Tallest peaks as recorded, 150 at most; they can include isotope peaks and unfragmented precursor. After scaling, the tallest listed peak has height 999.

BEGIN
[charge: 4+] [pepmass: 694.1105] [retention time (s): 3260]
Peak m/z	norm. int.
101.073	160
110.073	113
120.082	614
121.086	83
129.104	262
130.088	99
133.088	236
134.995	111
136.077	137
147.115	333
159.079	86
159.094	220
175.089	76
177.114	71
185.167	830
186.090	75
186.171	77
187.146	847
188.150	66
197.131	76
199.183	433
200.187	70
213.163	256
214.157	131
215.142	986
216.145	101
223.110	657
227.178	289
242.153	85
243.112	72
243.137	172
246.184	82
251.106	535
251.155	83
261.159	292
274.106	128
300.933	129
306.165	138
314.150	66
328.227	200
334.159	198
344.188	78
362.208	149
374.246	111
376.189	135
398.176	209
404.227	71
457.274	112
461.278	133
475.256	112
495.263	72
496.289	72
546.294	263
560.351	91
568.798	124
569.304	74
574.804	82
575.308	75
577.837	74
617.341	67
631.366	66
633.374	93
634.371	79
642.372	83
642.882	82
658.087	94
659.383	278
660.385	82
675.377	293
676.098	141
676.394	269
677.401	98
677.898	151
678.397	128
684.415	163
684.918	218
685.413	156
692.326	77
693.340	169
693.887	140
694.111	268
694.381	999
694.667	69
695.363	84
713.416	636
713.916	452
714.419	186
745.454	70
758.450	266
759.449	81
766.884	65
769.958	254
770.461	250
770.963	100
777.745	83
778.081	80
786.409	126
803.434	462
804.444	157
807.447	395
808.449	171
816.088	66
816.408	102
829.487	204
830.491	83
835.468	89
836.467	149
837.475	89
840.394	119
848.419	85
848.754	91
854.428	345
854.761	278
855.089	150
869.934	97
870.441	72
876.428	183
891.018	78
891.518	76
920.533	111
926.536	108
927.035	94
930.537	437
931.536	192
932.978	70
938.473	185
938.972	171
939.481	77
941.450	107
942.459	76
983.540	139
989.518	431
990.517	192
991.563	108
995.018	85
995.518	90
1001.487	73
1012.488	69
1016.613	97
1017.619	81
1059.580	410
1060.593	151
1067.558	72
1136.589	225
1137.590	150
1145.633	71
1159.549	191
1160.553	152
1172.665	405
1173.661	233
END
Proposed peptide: LVDN[Deamidated]GTALIHGITGQHDGAGVDAWINK
Conf.: 45%
Not ruled out: none
Precursor neutral mass: 2772.413 Da
Peak annotations: 101.073: immonium Q, 110.073: immonium H, 129.104: y1-H2O, 130.088: y1-NH3, 147.115: y1, 159.094: immonium W, 185.167: a2, 186.171: a2 iso1, 213.163: b2, 261.159: y2, 374.246: y3, 631.366: y5, 694.111: prec 4+, 777.745: y23 3+, 778.081: y23 3+ iso1, 816.088: y24 3+, 854.428: y25 3+, 854.761: y25 3+ iso1, 855.089: y25 3+ iso2, 869.934: y17 2+, 870.441: y17 2+ iso1, 938.473: y18 2+, 938.972: y18 2+ iso1, 939.481: y18 2+ iso2, 995.018: y19 2+, 995.518: y19 2+ iso1

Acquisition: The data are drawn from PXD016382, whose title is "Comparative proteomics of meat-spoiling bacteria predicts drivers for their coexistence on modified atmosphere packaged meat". The sample: material: bacterial cells; medium: meat simulation medium; time: exponential growth phase. Enzymatic digestion was performed using trypsin. Setup: Q Exactive HF-X, HCD.